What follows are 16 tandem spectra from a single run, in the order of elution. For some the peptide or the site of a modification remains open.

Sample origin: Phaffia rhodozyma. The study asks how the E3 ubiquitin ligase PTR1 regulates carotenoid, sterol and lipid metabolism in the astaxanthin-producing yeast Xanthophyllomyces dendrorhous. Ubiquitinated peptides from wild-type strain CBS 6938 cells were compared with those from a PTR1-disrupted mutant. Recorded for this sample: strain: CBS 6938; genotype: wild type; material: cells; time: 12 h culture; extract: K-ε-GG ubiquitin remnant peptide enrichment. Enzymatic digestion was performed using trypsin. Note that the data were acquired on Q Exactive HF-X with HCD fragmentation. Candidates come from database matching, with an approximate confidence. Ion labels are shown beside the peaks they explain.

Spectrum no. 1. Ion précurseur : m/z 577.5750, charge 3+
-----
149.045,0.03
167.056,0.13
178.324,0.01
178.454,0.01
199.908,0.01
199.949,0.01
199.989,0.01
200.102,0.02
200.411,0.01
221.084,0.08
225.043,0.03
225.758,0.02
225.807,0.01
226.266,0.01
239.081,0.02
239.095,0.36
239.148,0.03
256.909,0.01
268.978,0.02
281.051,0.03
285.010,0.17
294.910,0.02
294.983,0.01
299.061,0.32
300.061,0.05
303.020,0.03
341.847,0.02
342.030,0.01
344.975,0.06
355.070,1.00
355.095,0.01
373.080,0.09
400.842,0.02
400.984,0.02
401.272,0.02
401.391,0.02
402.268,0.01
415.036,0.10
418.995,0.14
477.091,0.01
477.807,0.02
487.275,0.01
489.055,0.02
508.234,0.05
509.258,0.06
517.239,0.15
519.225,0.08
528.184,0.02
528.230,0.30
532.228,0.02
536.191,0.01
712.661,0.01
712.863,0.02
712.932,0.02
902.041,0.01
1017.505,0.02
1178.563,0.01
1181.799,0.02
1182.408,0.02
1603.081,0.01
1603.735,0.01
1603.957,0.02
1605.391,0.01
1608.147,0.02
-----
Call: unassigned

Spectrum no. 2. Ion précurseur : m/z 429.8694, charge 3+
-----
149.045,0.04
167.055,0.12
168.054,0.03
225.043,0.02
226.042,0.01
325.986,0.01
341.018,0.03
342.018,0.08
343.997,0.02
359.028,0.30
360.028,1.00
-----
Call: none found

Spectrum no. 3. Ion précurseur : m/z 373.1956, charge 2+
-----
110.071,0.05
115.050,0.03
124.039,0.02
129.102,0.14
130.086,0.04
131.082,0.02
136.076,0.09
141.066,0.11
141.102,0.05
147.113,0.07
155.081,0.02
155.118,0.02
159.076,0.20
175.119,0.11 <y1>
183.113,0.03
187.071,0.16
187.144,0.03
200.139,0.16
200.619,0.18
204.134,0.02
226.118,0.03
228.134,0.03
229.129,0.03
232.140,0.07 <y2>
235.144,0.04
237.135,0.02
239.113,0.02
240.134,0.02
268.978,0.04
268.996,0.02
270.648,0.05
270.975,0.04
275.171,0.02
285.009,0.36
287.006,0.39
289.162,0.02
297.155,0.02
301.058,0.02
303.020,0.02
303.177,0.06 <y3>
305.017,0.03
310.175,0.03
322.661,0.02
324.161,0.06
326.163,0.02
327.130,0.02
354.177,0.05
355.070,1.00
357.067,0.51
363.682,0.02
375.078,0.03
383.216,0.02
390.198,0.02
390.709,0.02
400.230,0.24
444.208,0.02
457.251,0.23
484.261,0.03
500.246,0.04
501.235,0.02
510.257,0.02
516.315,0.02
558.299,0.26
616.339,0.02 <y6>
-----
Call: ELAEAGR, probability 0.45

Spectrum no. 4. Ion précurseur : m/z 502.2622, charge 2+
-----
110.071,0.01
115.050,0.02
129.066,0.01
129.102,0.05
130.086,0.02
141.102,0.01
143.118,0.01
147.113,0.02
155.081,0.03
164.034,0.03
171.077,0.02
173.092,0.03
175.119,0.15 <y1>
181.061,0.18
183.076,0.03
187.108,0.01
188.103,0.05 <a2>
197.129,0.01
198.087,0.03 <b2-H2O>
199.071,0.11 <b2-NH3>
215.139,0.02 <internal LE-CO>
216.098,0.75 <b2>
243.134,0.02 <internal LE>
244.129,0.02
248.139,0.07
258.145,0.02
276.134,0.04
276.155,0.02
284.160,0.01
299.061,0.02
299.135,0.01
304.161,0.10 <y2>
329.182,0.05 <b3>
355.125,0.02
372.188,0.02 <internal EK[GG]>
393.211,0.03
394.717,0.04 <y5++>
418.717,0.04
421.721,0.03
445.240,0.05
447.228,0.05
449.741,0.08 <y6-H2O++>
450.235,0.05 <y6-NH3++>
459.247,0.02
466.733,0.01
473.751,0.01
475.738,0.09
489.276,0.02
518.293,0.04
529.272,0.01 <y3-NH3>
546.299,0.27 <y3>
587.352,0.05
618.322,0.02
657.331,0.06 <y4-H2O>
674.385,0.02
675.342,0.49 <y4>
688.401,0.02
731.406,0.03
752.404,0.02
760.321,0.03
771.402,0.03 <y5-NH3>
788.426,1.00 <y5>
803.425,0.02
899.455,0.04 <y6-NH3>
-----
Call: SQLEK[GG]ER, probability 0.85
Monoisotopic mass: 1002.5094 Da; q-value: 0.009; From protein: IQ motif, EF-hand binding site (A0A0F7SRY8); Order taken from the database: S1-Q2

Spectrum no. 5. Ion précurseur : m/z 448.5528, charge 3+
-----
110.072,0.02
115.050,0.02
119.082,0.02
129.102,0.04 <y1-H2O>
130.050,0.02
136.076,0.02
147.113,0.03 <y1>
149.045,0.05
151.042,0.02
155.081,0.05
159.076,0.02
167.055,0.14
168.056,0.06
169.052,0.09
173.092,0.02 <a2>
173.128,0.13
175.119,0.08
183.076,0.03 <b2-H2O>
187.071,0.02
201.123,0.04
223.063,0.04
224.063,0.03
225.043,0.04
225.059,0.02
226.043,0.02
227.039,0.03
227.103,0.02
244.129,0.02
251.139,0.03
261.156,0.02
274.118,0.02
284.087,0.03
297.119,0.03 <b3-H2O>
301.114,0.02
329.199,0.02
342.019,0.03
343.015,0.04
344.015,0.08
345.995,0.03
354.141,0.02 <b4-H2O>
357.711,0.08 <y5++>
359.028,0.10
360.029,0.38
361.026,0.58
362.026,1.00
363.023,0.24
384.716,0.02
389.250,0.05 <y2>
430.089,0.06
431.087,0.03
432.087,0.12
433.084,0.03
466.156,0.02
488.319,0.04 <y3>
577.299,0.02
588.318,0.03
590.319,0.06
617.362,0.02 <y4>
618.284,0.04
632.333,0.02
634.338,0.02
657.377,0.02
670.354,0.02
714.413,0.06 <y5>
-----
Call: EANGEEPEVK[GG]K, probability 0.80 or EANGEEPEVKK[GG], probability 0.10
The doubt is over which residue is modified.
From protein: 60S ribosomal protein L29 (A0A0F7SH11)

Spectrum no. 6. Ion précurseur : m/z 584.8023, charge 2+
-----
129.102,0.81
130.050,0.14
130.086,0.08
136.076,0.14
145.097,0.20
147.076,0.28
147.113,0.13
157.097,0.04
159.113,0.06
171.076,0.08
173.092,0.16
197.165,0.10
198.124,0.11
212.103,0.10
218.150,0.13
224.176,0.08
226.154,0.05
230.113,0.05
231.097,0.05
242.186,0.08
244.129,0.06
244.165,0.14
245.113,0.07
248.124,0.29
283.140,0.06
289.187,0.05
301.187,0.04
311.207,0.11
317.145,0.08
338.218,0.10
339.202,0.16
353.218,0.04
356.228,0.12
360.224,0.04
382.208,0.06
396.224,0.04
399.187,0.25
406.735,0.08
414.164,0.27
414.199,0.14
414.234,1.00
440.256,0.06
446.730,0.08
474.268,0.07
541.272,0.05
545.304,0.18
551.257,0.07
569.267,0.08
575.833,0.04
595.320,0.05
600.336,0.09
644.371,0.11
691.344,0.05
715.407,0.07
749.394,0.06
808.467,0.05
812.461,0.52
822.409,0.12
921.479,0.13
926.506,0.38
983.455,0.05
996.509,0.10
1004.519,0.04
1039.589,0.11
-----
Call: unassigned
Part of the spectrum fits: KINPAVANAAAK (2+), giving y1 147.113, y2 218.150, b2 242.186, y3 289.187, b3 356.228, y4 360.224, y5 474.268, y6 545.304, y7 644.371, y8 715.407, b8 808.467, y9 812.461, y10 926.506, y11 1039.589

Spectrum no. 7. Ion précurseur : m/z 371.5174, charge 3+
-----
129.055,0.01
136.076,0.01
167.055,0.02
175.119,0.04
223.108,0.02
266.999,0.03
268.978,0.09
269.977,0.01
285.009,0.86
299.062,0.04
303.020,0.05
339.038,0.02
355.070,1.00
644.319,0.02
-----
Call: unknown

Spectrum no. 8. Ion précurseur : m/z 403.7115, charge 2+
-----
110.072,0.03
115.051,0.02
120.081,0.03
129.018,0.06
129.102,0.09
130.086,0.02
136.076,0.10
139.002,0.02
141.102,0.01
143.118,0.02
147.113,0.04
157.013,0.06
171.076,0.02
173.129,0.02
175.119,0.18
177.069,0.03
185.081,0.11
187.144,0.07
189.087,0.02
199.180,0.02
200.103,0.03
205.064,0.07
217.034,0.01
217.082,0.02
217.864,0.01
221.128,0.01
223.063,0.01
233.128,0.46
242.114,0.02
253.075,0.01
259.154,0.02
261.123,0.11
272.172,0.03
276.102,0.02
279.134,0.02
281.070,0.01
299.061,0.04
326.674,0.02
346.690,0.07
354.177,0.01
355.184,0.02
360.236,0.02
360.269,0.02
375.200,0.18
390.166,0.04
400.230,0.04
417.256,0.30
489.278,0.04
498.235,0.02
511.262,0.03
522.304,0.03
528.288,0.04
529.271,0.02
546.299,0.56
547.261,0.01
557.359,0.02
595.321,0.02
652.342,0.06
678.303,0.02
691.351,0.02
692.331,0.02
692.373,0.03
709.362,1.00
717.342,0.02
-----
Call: unknown

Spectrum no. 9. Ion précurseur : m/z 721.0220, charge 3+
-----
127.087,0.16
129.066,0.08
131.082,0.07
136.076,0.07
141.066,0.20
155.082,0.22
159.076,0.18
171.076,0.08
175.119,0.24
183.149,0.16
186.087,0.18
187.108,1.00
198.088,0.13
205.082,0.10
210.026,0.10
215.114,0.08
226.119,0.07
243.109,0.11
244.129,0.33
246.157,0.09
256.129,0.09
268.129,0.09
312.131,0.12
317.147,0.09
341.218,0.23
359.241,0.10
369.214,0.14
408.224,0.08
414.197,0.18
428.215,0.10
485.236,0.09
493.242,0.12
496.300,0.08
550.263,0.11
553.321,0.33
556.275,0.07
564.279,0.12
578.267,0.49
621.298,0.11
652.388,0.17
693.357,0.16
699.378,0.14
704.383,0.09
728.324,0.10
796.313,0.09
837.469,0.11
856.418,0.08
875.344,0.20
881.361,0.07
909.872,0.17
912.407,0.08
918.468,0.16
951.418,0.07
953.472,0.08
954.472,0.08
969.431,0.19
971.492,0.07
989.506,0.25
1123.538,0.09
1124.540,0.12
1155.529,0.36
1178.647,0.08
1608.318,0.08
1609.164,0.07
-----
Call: none found

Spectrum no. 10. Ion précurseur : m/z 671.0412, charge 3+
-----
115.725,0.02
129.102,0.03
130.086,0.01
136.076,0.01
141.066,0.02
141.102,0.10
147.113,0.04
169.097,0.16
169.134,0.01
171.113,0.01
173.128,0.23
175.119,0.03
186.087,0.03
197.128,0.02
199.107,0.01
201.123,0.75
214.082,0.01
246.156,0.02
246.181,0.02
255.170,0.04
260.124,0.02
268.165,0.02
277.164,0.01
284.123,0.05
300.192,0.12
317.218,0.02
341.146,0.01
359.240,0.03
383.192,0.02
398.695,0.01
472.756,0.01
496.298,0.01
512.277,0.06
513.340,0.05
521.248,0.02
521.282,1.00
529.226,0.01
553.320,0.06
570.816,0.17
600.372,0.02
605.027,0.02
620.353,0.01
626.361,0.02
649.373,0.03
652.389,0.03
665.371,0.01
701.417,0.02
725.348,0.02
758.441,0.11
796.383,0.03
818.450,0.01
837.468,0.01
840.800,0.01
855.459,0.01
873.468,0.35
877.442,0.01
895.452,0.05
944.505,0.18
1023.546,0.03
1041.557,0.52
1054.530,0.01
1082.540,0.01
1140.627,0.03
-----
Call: none found

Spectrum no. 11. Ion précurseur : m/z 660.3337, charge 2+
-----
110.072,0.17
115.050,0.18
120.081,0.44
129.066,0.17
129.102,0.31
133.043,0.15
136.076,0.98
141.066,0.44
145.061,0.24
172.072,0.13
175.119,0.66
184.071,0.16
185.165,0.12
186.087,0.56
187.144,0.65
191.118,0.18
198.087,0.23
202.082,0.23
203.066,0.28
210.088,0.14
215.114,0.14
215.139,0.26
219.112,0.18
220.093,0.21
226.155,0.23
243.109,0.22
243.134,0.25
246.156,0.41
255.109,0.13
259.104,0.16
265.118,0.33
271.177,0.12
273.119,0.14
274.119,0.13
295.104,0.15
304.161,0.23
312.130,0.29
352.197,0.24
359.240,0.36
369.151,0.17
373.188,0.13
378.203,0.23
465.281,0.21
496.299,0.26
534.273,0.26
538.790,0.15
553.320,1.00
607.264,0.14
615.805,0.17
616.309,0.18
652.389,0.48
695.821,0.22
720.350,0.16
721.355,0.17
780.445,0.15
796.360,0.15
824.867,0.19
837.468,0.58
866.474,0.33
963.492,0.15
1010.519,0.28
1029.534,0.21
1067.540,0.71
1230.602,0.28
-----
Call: none found

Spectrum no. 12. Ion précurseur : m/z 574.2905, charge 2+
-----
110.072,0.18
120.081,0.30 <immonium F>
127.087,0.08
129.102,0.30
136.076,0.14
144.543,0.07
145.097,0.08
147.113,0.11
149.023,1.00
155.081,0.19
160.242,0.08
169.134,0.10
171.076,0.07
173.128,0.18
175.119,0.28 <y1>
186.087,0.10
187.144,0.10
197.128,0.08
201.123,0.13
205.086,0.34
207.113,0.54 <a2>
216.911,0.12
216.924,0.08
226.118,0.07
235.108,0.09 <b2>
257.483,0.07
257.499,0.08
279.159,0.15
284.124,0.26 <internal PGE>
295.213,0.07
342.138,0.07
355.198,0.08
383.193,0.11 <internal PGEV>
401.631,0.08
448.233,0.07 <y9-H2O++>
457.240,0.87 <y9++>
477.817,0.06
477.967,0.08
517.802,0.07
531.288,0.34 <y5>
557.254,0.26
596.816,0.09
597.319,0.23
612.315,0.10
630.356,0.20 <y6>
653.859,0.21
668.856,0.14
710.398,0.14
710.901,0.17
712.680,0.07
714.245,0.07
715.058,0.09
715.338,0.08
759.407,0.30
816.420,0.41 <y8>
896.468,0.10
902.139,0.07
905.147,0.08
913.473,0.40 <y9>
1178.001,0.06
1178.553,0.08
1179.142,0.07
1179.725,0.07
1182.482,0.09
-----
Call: SFPGEVGAVER, probability 0.95
Monoisotopic mass: 1146.5669 Da; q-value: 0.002; From protein: Ribosomal protein S35, mitochondrial (A0A0F7SF63); Order taken from the database: S1-F2, G4-E5, G7-E10

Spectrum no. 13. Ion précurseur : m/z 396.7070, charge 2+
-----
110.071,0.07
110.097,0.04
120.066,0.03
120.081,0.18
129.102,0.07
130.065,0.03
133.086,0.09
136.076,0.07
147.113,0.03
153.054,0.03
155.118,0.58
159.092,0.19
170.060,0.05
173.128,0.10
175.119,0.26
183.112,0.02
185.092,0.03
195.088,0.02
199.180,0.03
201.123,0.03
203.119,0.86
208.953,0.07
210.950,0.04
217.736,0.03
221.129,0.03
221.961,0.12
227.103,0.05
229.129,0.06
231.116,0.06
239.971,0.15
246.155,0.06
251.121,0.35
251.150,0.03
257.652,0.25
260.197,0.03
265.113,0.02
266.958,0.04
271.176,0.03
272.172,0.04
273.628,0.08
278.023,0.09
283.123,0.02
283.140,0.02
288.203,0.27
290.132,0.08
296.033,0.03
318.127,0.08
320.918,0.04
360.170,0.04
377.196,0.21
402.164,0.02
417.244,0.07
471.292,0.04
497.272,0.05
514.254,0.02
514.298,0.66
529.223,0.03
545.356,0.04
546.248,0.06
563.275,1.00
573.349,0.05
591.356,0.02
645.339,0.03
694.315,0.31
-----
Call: unassigned

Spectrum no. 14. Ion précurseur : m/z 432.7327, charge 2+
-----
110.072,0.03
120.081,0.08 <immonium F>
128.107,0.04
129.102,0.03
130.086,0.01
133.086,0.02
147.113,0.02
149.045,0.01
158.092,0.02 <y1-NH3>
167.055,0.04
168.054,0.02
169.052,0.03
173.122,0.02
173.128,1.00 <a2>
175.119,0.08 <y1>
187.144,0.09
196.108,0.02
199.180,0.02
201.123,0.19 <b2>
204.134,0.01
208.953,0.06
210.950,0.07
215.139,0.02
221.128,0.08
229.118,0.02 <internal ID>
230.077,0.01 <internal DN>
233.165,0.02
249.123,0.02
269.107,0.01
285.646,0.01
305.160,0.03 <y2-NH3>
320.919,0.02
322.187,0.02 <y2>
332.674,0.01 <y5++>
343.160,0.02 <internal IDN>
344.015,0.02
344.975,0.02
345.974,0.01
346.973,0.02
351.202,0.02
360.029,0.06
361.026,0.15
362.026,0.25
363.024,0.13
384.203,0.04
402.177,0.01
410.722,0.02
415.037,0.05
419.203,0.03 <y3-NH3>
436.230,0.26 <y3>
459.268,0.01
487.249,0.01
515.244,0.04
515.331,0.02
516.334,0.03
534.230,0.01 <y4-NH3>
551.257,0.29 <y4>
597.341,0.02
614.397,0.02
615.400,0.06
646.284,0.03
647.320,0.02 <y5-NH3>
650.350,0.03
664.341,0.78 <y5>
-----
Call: SIIDNFR, probability 0.90
Monoisotopic mass: 863.4501 Da; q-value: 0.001; From protein: arginine--tRNA ligase (A0A0F7SHG0); Order taken from the database: S1-I2

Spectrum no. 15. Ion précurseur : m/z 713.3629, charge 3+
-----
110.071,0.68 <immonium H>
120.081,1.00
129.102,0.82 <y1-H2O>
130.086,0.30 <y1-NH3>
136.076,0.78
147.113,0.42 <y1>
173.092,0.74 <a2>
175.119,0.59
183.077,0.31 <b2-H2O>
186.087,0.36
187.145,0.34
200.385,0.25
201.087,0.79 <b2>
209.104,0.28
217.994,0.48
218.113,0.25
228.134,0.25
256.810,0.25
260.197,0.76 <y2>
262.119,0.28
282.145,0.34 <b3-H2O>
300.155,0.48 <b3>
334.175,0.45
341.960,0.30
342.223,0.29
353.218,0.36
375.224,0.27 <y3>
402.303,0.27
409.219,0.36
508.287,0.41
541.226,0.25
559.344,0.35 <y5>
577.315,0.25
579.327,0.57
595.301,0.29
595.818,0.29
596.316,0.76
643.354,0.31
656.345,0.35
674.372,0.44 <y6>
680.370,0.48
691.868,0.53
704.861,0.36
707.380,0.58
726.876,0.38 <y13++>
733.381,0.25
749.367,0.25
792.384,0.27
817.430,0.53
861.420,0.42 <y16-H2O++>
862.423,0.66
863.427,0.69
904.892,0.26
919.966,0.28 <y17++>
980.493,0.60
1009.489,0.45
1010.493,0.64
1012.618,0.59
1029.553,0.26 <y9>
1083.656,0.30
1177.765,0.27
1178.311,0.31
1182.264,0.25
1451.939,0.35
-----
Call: EAVVESAHQASNQLDAIDLK, probability 0.90
Monoisotopic mass: 2137.0651 Da; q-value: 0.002; From protein: MICOS complex subunit MIC60 (A0A0F7SIR0); Order taken from the database: E1-A2, V4-A7, H8-S11, N12-L14, A16-I17

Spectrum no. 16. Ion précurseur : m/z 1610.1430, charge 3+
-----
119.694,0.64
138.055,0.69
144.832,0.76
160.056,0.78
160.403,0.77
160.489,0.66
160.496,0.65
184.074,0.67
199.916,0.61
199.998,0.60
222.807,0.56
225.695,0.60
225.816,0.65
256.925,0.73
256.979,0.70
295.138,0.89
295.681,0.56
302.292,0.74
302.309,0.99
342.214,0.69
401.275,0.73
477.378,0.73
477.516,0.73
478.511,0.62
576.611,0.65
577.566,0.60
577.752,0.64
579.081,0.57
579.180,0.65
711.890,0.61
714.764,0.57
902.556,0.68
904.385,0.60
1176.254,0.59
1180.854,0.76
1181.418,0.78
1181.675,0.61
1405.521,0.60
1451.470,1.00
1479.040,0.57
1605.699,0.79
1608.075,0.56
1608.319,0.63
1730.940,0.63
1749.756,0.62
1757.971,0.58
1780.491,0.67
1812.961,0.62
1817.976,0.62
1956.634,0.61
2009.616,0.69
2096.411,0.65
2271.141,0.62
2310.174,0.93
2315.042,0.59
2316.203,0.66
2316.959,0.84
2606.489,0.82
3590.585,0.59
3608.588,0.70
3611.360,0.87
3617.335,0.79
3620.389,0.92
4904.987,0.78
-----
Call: no confident match